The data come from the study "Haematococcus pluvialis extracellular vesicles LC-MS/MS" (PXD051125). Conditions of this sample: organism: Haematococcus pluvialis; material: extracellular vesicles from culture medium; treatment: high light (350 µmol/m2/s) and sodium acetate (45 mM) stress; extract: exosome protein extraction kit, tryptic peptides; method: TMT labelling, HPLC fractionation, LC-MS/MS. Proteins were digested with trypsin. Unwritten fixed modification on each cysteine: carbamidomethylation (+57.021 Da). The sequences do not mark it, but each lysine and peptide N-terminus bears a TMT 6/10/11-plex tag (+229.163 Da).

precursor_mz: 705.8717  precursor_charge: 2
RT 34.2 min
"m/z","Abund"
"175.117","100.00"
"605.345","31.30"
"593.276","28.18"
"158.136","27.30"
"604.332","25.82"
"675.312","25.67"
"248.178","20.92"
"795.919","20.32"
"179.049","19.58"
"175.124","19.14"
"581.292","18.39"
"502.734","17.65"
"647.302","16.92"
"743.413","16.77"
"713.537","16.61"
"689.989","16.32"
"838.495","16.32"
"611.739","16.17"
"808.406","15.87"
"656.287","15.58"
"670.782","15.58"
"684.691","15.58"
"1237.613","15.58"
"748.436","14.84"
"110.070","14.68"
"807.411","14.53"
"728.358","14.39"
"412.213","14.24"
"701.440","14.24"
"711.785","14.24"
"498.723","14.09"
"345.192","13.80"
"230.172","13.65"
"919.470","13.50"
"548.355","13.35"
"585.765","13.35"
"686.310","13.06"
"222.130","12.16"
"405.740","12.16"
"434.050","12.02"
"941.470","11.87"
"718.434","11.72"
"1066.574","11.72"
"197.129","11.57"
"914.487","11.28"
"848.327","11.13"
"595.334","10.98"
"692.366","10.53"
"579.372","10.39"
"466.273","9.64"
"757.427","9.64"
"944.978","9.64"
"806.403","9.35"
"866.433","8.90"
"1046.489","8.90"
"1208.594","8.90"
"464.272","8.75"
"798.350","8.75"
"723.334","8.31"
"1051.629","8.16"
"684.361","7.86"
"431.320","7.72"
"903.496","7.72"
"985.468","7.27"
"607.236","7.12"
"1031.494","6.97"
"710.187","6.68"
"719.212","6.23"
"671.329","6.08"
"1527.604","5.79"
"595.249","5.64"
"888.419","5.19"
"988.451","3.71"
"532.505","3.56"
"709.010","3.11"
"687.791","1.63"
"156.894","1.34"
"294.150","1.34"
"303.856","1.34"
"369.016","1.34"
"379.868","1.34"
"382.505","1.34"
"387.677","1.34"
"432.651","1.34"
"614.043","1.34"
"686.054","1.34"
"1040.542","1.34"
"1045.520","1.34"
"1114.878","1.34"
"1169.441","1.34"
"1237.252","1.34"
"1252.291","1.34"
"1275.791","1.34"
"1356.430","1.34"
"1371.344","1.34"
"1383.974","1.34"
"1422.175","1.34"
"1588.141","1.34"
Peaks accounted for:
ion	m/z
y(1)	175.117
b(1)	345.192
a(2)	464.272
y(6)	604.332
b(3)	605.345
b(4)	692.366
y(8)	806.403
b(5)	807.411
y(9)	919.470
y(10)	1066.574
Best candidate: DFISDSGATIR (95%)
Mods: only the fixed ones
Precursor error: -4.6 ppm
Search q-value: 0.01
Order taken from the database: S6-I10